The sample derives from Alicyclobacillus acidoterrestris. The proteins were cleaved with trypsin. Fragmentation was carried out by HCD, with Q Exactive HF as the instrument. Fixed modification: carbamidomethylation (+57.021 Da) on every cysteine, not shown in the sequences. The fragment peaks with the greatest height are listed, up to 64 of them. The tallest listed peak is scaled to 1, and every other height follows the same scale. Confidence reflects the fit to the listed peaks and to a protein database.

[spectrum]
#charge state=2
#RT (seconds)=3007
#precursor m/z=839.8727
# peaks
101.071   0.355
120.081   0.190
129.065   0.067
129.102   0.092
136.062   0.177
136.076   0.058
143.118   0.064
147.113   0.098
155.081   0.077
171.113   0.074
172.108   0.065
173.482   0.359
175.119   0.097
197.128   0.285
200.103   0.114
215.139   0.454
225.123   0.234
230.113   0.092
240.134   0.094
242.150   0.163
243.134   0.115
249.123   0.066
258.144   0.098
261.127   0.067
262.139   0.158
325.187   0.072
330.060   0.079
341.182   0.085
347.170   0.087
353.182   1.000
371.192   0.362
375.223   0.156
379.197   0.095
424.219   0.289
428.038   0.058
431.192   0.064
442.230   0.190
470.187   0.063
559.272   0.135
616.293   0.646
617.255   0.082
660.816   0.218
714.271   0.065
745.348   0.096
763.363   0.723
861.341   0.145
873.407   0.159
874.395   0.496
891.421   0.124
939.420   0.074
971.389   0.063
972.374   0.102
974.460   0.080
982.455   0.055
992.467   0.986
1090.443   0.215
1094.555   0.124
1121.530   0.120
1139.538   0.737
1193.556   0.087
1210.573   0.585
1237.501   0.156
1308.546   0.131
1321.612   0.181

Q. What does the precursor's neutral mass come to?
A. 1677.731 Da, found by subtracting 1.00728 from the m/z and multiplying the difference by 2.

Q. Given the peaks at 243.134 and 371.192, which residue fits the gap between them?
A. The peaks are 128.058 apart, matching glutamine (Q) with residue mass 128.059.

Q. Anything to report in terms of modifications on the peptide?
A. Yes, the following: phosphorylation on S10.

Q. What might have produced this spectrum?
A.
1. ELQAFTQFGS[+79.9663]DLDK, 0.99

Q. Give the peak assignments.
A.
101.071,Imm-Q
120.081,Imm-F
129.102,y1-H2O
147.113,y1
172.108,int. QA-CO
200.103,int. QA
215.139,a2
225.123,b2-H2O
230.113,int. TQ
242.150,int. LQ
243.134,b2
249.123,int. FT
262.139,y2
347.170,int. QAF
353.182,b3-H2O
371.192,b3
375.223,y3
424.219,b4-H2O
442.230,b4
559.272,y5-H3PO4
616.293,y6-H3PO4
714.271,y6
763.363,y7-H3PO4
861.341,y7
891.421,y8-H3PO4
971.389,y8-H2O
972.374,y8-NH3
992.467,y9-H3PO4
1090.443,y9
1139.538,y10-H3PO4
1210.573,y11-H3PO4
1237.501,y10
1308.546,y11

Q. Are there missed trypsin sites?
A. None present.

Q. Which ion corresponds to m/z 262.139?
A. The ion y2 accounts for m/z 262.139: the last 2 residues (DK), charge 1+.

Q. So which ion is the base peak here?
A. m/z: 353.182 | Ion: b3-H2O | Description: the first 3 residues (ELQ), charge 1+ after loss of water